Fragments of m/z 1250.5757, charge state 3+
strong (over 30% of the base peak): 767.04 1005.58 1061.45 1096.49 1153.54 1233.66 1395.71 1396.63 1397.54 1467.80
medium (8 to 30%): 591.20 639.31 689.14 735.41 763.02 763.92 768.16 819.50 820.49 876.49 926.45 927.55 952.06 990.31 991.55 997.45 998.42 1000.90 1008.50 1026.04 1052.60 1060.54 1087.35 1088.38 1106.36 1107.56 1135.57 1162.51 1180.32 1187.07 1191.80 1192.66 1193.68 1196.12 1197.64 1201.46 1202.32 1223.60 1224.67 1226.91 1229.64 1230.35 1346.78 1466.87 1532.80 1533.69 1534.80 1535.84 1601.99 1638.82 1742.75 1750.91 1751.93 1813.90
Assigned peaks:
1060.54: y7+
1223.60: y8+ +Y
1532.80: y11+ +PPD
767.04: y11++
1813.90: y13+ +NS[Phospho]
1000.90: y15++ +GE
1396.63: b10+
763.02: b11++ +Q
819.50: b12++ +I
1750.91: b13+ +I
1026.04: b16++ +GEN
1197.64: b19-H2O++
1638.82: b27-H3PO4++
1224.67: y8+ isotope
1397.54: b10+ isotope
Interpretation: [TMT6plex]-DIDHETVVEEQIIGENS[Phospho]PPDYSEYM[Oxidation]TGK[TMT6plex]
ID confidence: 90%
Chemical formula: C153[13C]8H248N35[15N]2O61PS
Calculated mass: 3748.7109 Da
Precursor mass error: -1.5 ppm
Intensity explained: 25%
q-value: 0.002
Source protein: Transcriptional repressor protein YY1 (YY1, P25490)
Order not shown by the fragments: D1-E10, G14-E15, P18-D20, S22-K28

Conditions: In terms of species, the sample is from Homo sapiens. The sample: strain: HEK293T; material: cells; extract: phosphopeptide enrichment (Fe-NTA); fraction: 5. The enzyme used for digestion was trypsin. MS instrument: Orbitrap Fusion Lumos | fragmentation: CID. MS2 resolution: low (0.5 m/z tolerance).